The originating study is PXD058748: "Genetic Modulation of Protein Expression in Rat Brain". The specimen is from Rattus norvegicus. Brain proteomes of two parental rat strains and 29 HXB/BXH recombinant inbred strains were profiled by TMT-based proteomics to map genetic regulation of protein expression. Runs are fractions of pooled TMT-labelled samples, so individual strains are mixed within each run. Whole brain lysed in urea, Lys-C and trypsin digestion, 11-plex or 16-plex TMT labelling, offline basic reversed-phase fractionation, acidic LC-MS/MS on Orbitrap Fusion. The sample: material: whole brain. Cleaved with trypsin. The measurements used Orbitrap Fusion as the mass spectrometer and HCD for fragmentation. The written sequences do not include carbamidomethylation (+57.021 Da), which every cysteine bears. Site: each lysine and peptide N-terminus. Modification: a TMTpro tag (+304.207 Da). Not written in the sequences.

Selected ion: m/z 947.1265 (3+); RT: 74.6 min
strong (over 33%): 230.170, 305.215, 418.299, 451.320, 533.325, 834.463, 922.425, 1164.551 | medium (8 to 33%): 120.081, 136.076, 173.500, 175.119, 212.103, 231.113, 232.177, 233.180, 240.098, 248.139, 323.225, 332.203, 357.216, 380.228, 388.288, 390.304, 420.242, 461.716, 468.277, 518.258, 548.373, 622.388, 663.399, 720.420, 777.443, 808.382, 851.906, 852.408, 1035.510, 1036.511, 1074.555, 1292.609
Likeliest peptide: IDCDNLEQYFM[Oxidation]QQGGGPDK
Probability correct: 0.90
PTMs: oxidation on M11; Error: +4.5 ppm; Share of listed intensity explained: 63%; Backbone bonds with an ion: 12 of 18; Protein: ATP-dependent RNA helicase DDX1 (Ddx1, Q641Y8); Organism: Rattus norvegicus; Neutral mass: 2838.358 Da; Order not shown by the fragments: C3-D4, Y9-Q13, P17-D18
Ion assignments: 451.320 = y1 | 663.399 = y3 | 332.203 = y3++ | 720.420 = y4 | 777.443 = y5 | 834.463 = y6 | 418.299 = b1 | 533.325 = b2 | 808.382 = b4 | 922.425 = b5 | 1035.510 = b6 | 1164.551 = b7 | 1292.609 = b8 | 390.304 = a1 | 212.103 = int GGP | 120.081 = imm F | 136.076 = imm Y | 305.215 = tag ion | 1036.511 = b6 M+1